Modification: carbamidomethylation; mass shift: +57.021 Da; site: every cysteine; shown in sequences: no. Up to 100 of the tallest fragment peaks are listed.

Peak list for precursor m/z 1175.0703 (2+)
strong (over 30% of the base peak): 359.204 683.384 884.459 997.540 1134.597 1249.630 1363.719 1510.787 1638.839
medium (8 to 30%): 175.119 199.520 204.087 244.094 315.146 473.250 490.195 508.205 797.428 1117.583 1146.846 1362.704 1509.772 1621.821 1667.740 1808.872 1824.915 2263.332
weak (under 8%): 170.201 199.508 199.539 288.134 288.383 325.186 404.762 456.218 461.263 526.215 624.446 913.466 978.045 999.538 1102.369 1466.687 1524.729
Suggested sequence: SSSYTWQFIDHLSNPINPSR
Posterior probability: 0.99
Calculated monoisotopic mass: 2348.1186 Da; Cleavages seen: 12 of 19; Measured neutral mass: 2348.126 Da; Order not fixed by the main ion series: S1-T5, W6-Q7, P15-I16, P18-S19
Peak labels: 175.119 [y1]; 244.094 [b3-H2O]; 288.134 [int TW]; 315.146 [int WQ]; 325.186 [int NPI]; 359.204 [y3]; 456.218 [y4-NH3]; 473.250 [y4]; 508.205 [b5-H2O]; 526.215 [b5]; 683.384 [y6]; 797.428 [y7]; 884.459 [y8]; 997.540 [y9]; 1117.583 [y10-NH3]; 1134.597 [y10]; 1249.630 [y11]; 1362.704 [y12]; 1509.772 [y13]

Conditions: This sample is of Schistosoma mansoni origin. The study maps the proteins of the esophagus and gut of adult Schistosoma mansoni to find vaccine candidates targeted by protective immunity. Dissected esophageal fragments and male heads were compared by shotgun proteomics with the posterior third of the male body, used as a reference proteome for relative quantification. For digestion, trypsin was used.